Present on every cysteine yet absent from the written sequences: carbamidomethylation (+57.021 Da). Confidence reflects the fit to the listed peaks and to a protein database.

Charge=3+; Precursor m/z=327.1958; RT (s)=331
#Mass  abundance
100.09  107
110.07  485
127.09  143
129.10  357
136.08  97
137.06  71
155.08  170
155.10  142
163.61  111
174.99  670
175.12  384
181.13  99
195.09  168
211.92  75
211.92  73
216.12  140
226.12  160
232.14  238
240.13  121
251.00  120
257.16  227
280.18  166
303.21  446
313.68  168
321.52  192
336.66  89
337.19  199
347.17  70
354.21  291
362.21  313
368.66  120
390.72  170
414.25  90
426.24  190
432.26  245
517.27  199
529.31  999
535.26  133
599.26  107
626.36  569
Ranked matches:
  KAGPPPEKR (0.99)
Formula: C43H74N14O12 | Calculated monoisotopic mass: 978.5611 Da | Error: +4.6 ppm | Explained intensity: 57% | Cleavages seen: 8 of 8 | Organism: Mus musculus | Observed mass: 978.566 Da | Residues whose order the peaks leave open: none
Fragment annotation:
127.09: int. GP-CO
155.08: int. GP
175.12: y1
226.12: int. AGP
240.13: b3-NH3
257.16: b3
303.21: y2
313.68: y5++
321.52: p-NH3+++
337.19: b4-NH3
354.21: b4
362.21: y6++
390.72: y7++
414.25: y3-H2O
426.24: y8++
432.26: y3
529.31: y4
626.36: y5

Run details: The sample was taken from Mus musculus. Sample details: material: brain hemisphere dissociated cells; genotype: wild type (R6/2 littermate); treatment: UV cross-linked (254 nm); extract: oligo(dT) pull-down of RNA-bound peptides; method: Q Exactive HF, C18 nanoLC, DDA. The proteins underwent trypsin digestion. Fragmentation | HCD.